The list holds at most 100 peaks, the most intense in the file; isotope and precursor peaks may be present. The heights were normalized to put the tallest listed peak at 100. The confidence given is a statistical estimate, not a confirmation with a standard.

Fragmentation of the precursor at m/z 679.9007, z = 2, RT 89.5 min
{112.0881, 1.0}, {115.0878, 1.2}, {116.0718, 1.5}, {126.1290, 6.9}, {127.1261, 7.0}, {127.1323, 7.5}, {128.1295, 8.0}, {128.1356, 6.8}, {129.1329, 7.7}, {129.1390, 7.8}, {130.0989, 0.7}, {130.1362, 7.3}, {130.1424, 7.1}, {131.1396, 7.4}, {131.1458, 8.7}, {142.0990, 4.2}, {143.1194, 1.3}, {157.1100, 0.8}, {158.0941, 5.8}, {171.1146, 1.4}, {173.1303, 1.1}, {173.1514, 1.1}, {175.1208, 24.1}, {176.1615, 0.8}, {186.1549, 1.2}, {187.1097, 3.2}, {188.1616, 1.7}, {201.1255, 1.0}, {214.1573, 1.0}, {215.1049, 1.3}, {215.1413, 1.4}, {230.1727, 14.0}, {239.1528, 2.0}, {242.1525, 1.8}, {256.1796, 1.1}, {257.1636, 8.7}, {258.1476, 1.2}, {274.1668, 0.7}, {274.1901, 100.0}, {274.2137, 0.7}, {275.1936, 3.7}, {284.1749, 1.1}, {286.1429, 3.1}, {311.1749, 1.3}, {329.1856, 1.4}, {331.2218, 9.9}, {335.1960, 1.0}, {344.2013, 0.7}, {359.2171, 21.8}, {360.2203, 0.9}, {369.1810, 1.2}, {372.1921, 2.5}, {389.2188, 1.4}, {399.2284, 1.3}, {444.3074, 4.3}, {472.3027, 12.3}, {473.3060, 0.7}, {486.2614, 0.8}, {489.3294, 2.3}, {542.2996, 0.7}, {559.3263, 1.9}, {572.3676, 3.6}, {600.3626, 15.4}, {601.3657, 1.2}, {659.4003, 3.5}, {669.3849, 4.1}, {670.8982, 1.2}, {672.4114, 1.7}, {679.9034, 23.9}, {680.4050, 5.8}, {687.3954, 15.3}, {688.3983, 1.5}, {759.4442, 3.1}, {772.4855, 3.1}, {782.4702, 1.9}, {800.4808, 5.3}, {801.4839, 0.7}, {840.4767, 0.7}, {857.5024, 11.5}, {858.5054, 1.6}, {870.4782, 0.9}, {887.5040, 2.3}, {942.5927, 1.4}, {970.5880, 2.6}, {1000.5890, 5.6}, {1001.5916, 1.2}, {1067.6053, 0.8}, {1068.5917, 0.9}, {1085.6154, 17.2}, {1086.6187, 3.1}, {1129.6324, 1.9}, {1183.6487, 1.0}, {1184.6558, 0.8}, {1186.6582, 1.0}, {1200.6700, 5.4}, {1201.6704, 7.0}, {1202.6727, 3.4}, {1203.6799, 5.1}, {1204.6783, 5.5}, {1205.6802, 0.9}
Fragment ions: y1 175.1208; y2 274.1901; y3 389.2188; y5 559.3263; y6 672.4114; y7 759.4442; y8 887.5040; y9 1000.5890; b1 359.2171; b2 472.3027; b3 600.3626; b4 687.3954; b5 800.4808; b6 857.5024; b7 970.5880; b8 1085.6154; y1-H2O 157.1100; y1-NH3 158.0941; y2-H2O 256.1796; y2-NH3 257.1636; y3-NH3 372.1921; y5-NH3 542.2996; y8-NH3 870.4782; b4-H2O 669.3849; b5-H2O 782.4702; b6-NH3 840.4767; b8-H2O 1067.6053; b8-NH3 1068.5917; a1 331.2218; a2 444.3074; a3 572.3676; a4 659.4003; a5 772.4855; a7 942.5927; precursor-H2O²⁺ 670.8982; precursor²⁺ 679.9034; internal-LG-CO 143.1194; internal-LG 171.1146; internal-SL-CO 173.1303; internal-DV-CO 187.1097; internal-SL 201.1255; internal-LQ-CO 214.1573; internal-DV 215.1049; internal-LQ 242.1525; internal-SLG 258.1476; internal-GLD 286.1429; internal-LQS-H2O 311.1749; internal-LQS 329.1856; internal-LGLD 399.2284; imm(R-NH3) 112.0881; whole tag 230.1727; tag reporter 126.1290; tag reporter 127.1261; tag reporter 127.1323; tag reporter 128.1295; tag reporter 128.1356; tag reporter 129.1329; tag reporter 129.1390; tag reporter 130.1362; tag reporter 130.1424; tag reporter 131.1396; tag reporter 131.1458; y2+i 275.1936; b1+i 360.2203; b2+i 473.3060; b3+i 601.3657; precursor²⁺+i 680.4050; b4+i 688.3983; b5+i 801.4839; b6+i 858.5054; y9+i 1001.5916; b8+i 1086.6187
Possible identities:
1) (+229.16)-ELQSLGLDVR (confidence 0.99)
PTMs: a TMT 6/10/11-plex tag on the N-terminus
Intensity explained: 89%
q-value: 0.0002
Protein: DNA-directed RNA polymerase subunit beta (rpoB, B8G1V8)
Protein's organism: Desulfitobacterium hafniense

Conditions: Source species: Desulfitobacterium hafniense DCB-2. Conditions of this sample: strain: DCB-2; material: cells; extract: OFF-Gel peptide fraction; fraction: 01. The digesting enzyme was trypsin. Spectra were acquired by HCD fragmentation; the instrument was Orbitrap Fusion Lumos.